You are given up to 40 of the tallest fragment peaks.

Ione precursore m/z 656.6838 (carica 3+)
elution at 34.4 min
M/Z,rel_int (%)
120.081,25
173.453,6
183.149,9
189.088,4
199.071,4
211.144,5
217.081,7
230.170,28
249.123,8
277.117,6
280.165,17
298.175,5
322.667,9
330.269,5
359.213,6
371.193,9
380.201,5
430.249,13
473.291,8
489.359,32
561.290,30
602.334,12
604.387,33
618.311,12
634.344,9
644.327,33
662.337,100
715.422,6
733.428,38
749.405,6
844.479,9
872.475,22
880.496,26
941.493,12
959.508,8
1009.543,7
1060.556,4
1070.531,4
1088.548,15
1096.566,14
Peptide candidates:
1. [TMT6plex]-EAMTPLSEFEDK[TMT6plex]L (very high)
Mods: a TMT 6/10/11-plex tag on the N-terminus and a TMT 6/10/11-plex tag on K12
Calculated mass: 1967.0327 Da
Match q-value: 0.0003
From protein: Elongation factor 2 (LOS1, Q9ASR1)
Location: 831-843
Taxon: Arabidopsis thaliana
Order not fixed by the main ion series: P5-L6, K12-L13
Fragment annotation:
m/z 120.081: immonium F
m/z 183.149: int(PL-CO)
m/z 189.088: int(SE-CO)
m/z 199.071: int(SE-H2O)
m/z 211.144: int(PL)
m/z 217.081: int(SE)
m/z 230.170: whole tag
m/z 249.123: int(EF-CO)
m/z 277.117: int(EF)
m/z 280.165: int(PLS-H2O)
m/z 298.175: int(PLS)
m/z 359.213: b1+
m/z 430.249: b2+
m/z 473.291: int(DK[TMT6plex])
m/z 489.359: y2+
m/z 561.290: b3+
m/z 602.334: int(EDK[TMT6plex])
m/z 604.387: y3+
m/z 634.344: a4+
m/z 644.327: b4-H2O+
m/z 662.337: b4+
m/z 715.422: y4-H2O+
m/z 733.428: y4+
m/z 749.405: int(FEDK[TMT6plex])
m/z 844.479: a6+
m/z 872.475: b6+
m/z 880.496: y5+
m/z 941.493: b7-H2O+
m/z 959.508: b7+
m/z 1009.543: y6+
m/z 1060.556: a8+
m/z 1070.531: b8-H2O+
m/z 1088.548: b8+
m/z 1096.566: y7+

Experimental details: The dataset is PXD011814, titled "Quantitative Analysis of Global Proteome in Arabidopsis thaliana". The sample originates from Arabidopsis thaliana. Sample conditions: material: seedling. The proteins had been digested by trypsin. How were the spectra acquired? On Q Exactive, using HCD.